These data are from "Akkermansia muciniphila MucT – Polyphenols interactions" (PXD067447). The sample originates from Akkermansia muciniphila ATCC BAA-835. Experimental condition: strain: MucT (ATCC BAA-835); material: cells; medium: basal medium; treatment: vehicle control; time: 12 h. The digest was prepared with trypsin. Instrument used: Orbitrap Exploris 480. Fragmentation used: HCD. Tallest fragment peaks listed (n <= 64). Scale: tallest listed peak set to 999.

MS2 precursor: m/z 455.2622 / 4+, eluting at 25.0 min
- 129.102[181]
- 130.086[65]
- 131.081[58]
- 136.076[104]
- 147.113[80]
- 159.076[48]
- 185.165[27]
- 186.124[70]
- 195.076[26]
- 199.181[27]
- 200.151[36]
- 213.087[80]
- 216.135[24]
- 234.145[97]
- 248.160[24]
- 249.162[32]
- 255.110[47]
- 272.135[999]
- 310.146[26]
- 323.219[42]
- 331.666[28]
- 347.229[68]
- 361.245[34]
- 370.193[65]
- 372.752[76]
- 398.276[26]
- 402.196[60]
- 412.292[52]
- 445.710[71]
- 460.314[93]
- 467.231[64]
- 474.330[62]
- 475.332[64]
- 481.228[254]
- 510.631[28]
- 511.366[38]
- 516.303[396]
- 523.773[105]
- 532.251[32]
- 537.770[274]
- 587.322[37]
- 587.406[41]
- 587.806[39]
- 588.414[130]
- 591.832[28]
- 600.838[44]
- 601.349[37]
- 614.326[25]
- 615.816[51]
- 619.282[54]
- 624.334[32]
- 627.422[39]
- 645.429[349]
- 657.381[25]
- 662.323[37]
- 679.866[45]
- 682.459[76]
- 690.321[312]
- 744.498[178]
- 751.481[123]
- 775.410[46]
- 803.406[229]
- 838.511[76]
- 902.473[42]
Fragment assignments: 147.113 = y1; 234.145 = y2; 347.229 = y3; 460.314 = y4; 588.414 = y5; 645.429 = y6; 323.219 = y6 2+; 744.498 = y7; 372.752 = y7 2+; 516.303 = y14 3+; 272.135 = b2; 402.196 = b6 2+; 445.710 = b7 2+; 481.228 = b8 2+; 537.770 = b9 2+; 615.816 = b11 2+; 679.866 = b12 2+; 129.102 = y1-H2O; 130.086 = y1-NH3; 216.135 = y2-H2O; 627.422 = y6-H2O; 255.110 = b2-NH3; 131.081 = int. SA-CO; 159.076 = int. SA; 186.124 = int. GK; 213.087 = int. DP; 398.276 = int. LVGK; 412.292 = int. GKLI; 532.251 = int. DPRY; 619.282 = int. PRYDS; 690.321 = int. PRYDSA; 136.076 = Y immonium
Best hit: RDPRYDSALVGKLISK
ID confidence: confident, 99%
Modified residues: none | Formula: C80H136N24O24 | Calculated monoisotopic mass: 1817.0159 Da | Mass error: +2.1 ppm | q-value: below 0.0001 | Protein match: Small ribosomal subunit protein uS7 (rpsG, B2UMU3) | Protein positions: 14-29 | Taxon: Akkermansia muciniphila